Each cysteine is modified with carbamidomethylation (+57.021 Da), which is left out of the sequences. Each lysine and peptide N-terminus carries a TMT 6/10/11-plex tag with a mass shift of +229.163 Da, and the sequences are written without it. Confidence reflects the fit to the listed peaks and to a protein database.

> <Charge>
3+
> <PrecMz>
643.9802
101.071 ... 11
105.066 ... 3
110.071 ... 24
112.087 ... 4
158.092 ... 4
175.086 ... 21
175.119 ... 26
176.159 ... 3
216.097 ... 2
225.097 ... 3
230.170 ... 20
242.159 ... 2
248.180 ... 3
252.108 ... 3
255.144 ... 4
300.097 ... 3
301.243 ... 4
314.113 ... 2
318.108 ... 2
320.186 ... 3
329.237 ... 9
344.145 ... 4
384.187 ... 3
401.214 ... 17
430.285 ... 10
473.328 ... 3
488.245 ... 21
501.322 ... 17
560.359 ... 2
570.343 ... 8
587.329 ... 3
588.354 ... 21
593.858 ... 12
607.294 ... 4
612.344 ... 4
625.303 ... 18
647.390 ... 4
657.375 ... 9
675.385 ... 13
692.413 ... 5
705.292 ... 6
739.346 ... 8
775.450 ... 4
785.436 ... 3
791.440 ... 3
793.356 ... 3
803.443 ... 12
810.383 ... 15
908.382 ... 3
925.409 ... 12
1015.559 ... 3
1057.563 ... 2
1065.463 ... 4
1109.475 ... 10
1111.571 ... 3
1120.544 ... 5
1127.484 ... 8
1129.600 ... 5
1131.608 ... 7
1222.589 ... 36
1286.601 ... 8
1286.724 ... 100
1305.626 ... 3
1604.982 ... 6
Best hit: VTASSQW(+15.99)DANHSPER
Estimated confidence: 90%
Could also be: n/a
Mods: oxidation on W7 | Formula: C78[13C]4H125N24[15N]O29 | Calculated mass: 1928.9180 Da | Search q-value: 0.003 | Measured neutral mass: 1928.919 Da
Assignments: 101.07 imm(Q); 110.07 imm(H); 112.09 imm(R-NH3); 158.09 y1-NH3; 175.12 y1; 216.10 SQ internal; 225.10 HS internal; 230.17 intact tag; 252.11 NH internal; 301.24 a1; 318.11 W(+15.99)D internal; 329.24 b1; 384.19 y3-NH3; 401.21 y3; 430.29 b2; 473.33 a3; 488.25 y4; 501.32 b3; 560.36 a4; 570.34 b4-H2O; 588.35 b4; 607.29 y5-H2O; 625.30 y5; 647.39 a5; 657.38 b5-H2O; 675.39 b5; 739.35 y6; 775.45 a6; 785.44 b6-H2O; 793.36 y7-NH3; 803.44 b6; 810.38 y7; 908.38 y8-NH3; 925.41 y8; 1109.48 y9-H2O; 1120.54 b8; 1127.48 y9; 1305.63 b10

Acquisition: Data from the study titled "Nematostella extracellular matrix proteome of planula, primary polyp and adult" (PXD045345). Taxonomy: Nematostella vectensis. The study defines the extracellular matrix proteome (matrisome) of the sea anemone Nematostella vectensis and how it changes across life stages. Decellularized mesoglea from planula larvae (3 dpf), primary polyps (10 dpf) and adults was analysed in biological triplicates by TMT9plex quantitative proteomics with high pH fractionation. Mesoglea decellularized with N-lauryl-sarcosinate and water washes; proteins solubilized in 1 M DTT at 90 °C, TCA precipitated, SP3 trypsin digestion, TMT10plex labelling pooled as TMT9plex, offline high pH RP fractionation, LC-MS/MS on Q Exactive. Sample details: material: decellularized mesoglea (extracellular matrix). The protease here was trypsin. Instrument = Q Exactive.